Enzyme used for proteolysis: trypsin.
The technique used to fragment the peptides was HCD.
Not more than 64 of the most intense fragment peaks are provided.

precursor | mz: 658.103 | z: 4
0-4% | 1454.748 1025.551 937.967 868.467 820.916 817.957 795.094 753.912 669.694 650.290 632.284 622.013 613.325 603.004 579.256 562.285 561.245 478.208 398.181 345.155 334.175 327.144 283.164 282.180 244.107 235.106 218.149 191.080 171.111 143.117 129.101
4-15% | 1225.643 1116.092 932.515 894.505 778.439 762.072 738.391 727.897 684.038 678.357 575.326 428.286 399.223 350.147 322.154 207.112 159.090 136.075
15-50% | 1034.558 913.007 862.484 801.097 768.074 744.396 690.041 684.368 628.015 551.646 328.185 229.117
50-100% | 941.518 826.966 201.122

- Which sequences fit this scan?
  DLVAYWGTAPTGRPHLGYFVPLAK (prob. 99%)

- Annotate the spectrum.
  129.101 -> y1-18, 136.075 -> imm(Y), 143.117 -> internal-VA-28, 159.090 -> imm(W), 171.111 -> internal-VA, 201.122 -> a2, 207.112 -> internal-AY-28, 218.149 -> y2, 229.117 -> b2, 235.106 -> internal-AY, 244.107 -> internal-WG, 282.180 -> internal-PLA, 322.154 -> internal-YW-28, 327.144 -> internal-WGT-18, 328.185 -> b3, 334.175 -> internal-VAY, 345.155 -> internal-WGT, 350.147 -> internal-YW, 399.223 -> b4, 428.286 -> y4, 478.208 -> internal-AYWG, 551.646 -> y15(3+), 562.285 -> b5, 575.326 -> y16(3+), 628.015 -> y18(3+), 690.041 -> y19(3+), 744.396 -> y20(3+), 768.074 -> y21(3+), 778.439 -> y14(2+), 801.097 -> y22(3+), 817.957 -> y15-18(2+), 826.966 -> y15(2+), 862.484 -> y16(2+), 894.505 -> y8, 913.007 -> y17(2+), 932.515 -> y18-18(2+), 941.518 -> y18(2+), 1025.551 -> y19-18(2+), 1034.558 -> y19(2+), 1116.092 -> y20(2+)

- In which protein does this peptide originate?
  Tyrosine--tRNA ligase (RHTO0S_04e00628g, A0A061ANA1, Rhodotorula toruloides), residues 49 to 72 (other genes whose proteins hold it: 2).

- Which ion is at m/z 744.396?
  m/z 744.396 is labelled y20(3+), which refers to the last 20 residues (YWGTAPTGRPHLGYFVPLAK), charge 3+.

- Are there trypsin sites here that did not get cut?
  No site was missed.

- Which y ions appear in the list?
  y2, y4, y8, y14, y15, y16, y17, y18, y19, y20, y21 and y22.